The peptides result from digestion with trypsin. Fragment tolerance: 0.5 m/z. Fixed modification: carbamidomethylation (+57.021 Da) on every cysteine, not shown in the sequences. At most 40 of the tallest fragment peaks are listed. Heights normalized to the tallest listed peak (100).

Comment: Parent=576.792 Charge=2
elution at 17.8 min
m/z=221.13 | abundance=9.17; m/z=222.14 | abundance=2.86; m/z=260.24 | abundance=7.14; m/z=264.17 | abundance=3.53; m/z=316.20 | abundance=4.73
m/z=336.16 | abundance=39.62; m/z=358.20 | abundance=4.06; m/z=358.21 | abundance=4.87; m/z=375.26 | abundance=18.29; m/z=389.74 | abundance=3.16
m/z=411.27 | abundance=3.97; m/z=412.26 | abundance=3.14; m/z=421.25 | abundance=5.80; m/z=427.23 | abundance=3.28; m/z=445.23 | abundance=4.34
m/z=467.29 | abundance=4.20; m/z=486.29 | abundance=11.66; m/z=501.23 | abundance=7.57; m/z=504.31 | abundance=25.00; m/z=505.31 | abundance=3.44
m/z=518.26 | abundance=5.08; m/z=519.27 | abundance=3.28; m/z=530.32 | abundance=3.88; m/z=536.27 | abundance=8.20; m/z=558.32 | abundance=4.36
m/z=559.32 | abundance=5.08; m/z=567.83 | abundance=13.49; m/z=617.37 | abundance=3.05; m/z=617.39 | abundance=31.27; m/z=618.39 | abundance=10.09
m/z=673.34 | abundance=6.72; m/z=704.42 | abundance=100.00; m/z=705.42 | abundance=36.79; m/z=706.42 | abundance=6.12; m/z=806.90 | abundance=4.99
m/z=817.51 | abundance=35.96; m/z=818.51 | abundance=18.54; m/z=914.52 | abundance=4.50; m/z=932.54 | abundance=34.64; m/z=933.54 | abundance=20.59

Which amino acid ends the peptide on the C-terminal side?
It is lysine (K).

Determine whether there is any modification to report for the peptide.
No.

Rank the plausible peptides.
1) GYDLSIEDLK (99%)

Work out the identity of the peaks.
y2 +LK (260.24), y3 +D (375.26), y4 +E (504.31), y5 +I (617.39), y6 +S (704.42), y7 +L (817.51), y8 +D (932.54), b2 +GY (221.13), b3 +D (336.16), b5 +LS (536.27), y3-NH3 (358.21), y4-H2O (486.29), y8-H2O (914.52), b5-H2O (518.26), a4 (421.25), precursor-H2O^2 (567.83), y4 isotope (505.31), y5 isotope (618.39), y6 isotope (705.42), y7 isotope (818.51), y8 isotope (933.54)

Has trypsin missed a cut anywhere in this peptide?
None were missed.

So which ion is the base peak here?
The identity of the m/z 704.42 peak is y6: the last 6 residues (SIEDLK), charge 1+.